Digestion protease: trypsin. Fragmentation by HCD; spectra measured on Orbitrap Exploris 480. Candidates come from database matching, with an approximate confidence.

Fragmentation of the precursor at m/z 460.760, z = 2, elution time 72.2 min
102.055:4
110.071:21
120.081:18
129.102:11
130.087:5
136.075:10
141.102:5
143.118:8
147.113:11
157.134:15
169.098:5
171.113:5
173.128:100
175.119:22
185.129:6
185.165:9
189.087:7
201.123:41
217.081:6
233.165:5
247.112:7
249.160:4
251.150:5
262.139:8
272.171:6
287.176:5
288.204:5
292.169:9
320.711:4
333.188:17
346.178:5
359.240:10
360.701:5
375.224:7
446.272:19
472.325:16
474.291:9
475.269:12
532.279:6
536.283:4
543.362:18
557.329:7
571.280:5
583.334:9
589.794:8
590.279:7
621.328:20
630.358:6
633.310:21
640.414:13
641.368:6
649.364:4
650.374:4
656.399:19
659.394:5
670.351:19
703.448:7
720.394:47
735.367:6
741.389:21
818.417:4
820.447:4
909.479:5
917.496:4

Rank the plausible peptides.
SLVM[+15.9949]VLDK
Confidence: 99%

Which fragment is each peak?
y1-18 129.102, y1-17 130.087, y1 147.113, a2 173.128, b2 201.123, y2 262.139, int VM[+15.9949]V 346.178, y6^2+ 360.701, y3 375.224, y4 474.291, y5-64 557.329, y5 621.328, b6-18 641.368, y6-64 656.399, y6 720.394
Likely also present: VALRDDAPALALR/3 at m/z 460.94, with b2 171.113, y1 175.119, y2 288.204, y3 359.240, y4 472.325, y5 543.362, y6 640.414, b6 670.351, b7 741.389, b9 909.479